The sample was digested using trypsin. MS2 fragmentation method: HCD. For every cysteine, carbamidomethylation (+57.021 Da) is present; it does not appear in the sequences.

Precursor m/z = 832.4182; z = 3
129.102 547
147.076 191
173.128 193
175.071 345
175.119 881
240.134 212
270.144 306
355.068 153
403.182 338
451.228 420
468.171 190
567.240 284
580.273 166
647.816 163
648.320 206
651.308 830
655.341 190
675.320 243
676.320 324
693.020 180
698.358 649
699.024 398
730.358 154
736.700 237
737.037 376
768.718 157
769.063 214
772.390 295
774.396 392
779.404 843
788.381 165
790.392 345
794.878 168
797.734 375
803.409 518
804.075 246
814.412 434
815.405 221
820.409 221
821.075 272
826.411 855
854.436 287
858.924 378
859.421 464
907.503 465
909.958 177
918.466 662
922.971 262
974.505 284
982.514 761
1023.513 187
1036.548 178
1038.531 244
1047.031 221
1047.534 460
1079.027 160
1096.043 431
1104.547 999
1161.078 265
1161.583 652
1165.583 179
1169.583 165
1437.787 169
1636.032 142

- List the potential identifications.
  * SSLDEKQKREEEEKKAEFER (prob. 0.99)

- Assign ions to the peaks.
  a2 = 147.076, b2 = 175.071, y1 = 175.119, b3-H2O = 270.144, b4 = 403.182, y3 = 451.228, y4 = 580.273, y10(2+) = 647.816, y10(2+) iso1 = 648.320, y5 = 651.308, b12(2+) = 730.358, y17(3+) = 736.700, y17(3+) iso1 = 737.037, y18(3+) = 774.396, y6 = 779.404, b7 = 788.381, y12(2+) = 790.392, b13(2+) = 794.878, y19(3+) = 803.409, prec-H2O(3+) = 826.411, y13(2+) = 854.436, b14(2+) = 858.924, b14(2+) iso1 = 859.421, y7 = 907.503, y14-NH3(2+) = 909.958, y14(2+) = 918.466, b15(2+) = 922.971, y15(2+) = 982.514, y8 = 1036.548, y16-NH3(2+) = 1038.531, y16(2+) = 1047.031, y16(2+) iso1 = 1047.534, y17-NH3(2+) = 1096.043, y17(2+) = 1104.547, b19(2+) = 1161.078, b19(2+) iso1 = 1161.583, y9 = 1165.583